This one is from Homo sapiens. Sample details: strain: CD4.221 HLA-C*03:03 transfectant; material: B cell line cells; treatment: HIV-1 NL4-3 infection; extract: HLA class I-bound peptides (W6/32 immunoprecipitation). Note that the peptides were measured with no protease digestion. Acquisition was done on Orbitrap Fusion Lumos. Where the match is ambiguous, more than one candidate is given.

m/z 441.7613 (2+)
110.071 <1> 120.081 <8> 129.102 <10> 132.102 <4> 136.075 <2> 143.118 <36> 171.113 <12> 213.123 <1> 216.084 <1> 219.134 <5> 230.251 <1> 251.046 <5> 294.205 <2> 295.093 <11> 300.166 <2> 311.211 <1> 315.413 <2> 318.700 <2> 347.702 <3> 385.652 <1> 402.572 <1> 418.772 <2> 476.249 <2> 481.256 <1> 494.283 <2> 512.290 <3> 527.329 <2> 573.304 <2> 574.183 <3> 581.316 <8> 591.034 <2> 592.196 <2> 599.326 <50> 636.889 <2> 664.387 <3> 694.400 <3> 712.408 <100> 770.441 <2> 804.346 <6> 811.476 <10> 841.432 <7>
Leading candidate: AVISRHSL [99%]
Formula: C38H67N13O11
Calculated monoisotopic mass: 881.5083 Da
Precursor error: -0.3 ppm
Intensity explained: 76%
Bond coverage: 7 of 7
Protein's organism: Homo sapiens
Precursor neutral mass: 881.508 Da
Order not fixed by the main ion series: none
Assigned peaks:
ion	m/z
y6	712.408
y5	599.326
a2	143.118
b2	171.113
y7	811.476
y5-H2O	581.316
y2	219.134
y1	132.102
y6-H2O	694.400
b6	664.387
y4	512.290
y6-H2O²⁺	347.702
y4-H2O	494.283
b5	527.329
y5²⁺	300.166
Imm-H	110.071